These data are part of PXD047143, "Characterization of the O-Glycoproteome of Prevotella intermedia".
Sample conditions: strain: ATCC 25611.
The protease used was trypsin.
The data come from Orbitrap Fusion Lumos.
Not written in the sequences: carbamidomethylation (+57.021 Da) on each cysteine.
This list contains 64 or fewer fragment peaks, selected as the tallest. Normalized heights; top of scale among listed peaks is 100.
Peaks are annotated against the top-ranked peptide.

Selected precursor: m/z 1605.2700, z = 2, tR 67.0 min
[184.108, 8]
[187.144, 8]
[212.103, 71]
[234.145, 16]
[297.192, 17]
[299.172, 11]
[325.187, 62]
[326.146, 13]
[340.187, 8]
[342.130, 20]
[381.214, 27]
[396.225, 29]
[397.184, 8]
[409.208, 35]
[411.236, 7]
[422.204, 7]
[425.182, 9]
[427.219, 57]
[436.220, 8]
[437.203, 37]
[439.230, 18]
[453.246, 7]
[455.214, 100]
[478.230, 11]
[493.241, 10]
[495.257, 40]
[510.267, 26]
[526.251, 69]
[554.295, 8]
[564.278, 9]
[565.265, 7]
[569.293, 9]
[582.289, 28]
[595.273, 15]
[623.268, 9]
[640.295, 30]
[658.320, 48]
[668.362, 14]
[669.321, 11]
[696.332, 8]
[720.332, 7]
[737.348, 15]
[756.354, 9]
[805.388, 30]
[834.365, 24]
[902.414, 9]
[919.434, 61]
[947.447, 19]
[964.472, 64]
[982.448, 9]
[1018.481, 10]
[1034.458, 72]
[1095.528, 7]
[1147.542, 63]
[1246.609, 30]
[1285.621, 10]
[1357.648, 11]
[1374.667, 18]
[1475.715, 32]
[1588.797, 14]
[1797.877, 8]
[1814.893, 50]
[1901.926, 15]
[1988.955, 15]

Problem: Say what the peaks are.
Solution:
- y2 +SK, 234.145
- y3 +F, 381.214
- y4 +N, 495.257
- y5 +Y, 658.320
- y6 +F, 805.388
- y7 +N, 919.434
- y8 +D, 1034.458
- y9 +I, 1147.542
- y10 +V, 1246.609
- y11 +Q, 1374.667
- y12 +T, 1475.715
- y13 +L, 1588.797
- y15 +PE, 1814.893
- y16 +S, 1901.926
- y17 +S, 1988.955
- y23++, 1285.621
- b3 +(pyro)-QET, 342.130
- b4 +I, 455.214
- b5 +A, 526.251
- b6 +N, 640.295
- b7 +P, 737.348
- b9 +NI, 964.472
- y4-NH3, 478.230
- y11-NH3, 1357.648
- y15-NH3, 1797.877
- b4-H2O, 437.203
- b6-NH3, 623.268
- b8-NH3, 834.365
- b9-NH3, 947.447
- b10-NH3, 1018.481
- a4, 427.219
- int NP-CO, 184.108
- int NP, 212.103
- int IAN, 299.172
- int PNI, 325.187
- int NPN, 326.146
- int PEL, 340.187
- int IANP, 396.225
- int ANPN, 397.184
- int NFY, 425.182
- int NPNI, 439.230
- int PNIAG, 453.246
- int PELTQ, 569.293
- int PNIAGE, 582.289
- int PELTQV, 668.362

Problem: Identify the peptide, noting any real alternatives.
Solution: (pyro)-QETIANPNIAGESSPELTQVIDNFYNFSK - 99%

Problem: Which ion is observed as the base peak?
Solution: m/z 455.214 is b4: the first 4 residues (QETI), charge 1+.

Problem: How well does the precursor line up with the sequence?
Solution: The m/z should be 1605.2673 in theory, so the error is +1.7 ppm.

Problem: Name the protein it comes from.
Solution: Hemin-binding protein (CUC04_06160, A0A2G9IGV6), residues 403 to 431 (other genes whose proteins hold it: 2).